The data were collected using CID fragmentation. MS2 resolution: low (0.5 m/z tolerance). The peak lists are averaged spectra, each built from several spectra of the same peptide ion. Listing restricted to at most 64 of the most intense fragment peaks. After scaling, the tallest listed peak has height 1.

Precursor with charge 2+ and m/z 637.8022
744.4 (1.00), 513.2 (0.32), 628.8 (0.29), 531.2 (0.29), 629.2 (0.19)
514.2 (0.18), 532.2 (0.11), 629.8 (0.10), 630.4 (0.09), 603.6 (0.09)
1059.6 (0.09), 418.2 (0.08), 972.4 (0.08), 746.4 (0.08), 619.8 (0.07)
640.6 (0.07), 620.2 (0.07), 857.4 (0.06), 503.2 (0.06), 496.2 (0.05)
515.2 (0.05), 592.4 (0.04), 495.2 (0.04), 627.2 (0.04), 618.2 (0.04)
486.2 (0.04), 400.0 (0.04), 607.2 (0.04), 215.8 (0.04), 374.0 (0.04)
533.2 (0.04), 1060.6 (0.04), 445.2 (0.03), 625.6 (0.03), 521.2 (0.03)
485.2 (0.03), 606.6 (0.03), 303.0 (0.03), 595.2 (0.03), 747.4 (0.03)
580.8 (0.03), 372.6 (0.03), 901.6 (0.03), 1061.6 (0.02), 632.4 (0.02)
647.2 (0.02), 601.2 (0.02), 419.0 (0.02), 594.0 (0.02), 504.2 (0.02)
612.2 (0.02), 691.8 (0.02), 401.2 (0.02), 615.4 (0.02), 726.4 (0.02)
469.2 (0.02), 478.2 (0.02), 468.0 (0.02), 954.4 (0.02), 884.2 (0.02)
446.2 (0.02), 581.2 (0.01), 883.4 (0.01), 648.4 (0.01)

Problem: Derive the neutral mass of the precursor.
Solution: That works out to 1273.590 Da: (m/z − 1.00728) × 2.

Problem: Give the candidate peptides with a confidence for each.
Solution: NTSDIPDSAAQR
How sure: 0.99
Other candidates: nothing close

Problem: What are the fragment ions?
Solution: y7 744.4, b5-H2O 513.2, precursor-H2O++ 628.8, b5 531.2, y10 1059.6, b4 418.2, y8 857.4, a5 503.2, y10 isotope 1060.6, y4 445.2, y11++ 580.8, y6 647.2, b9-H2O 883.4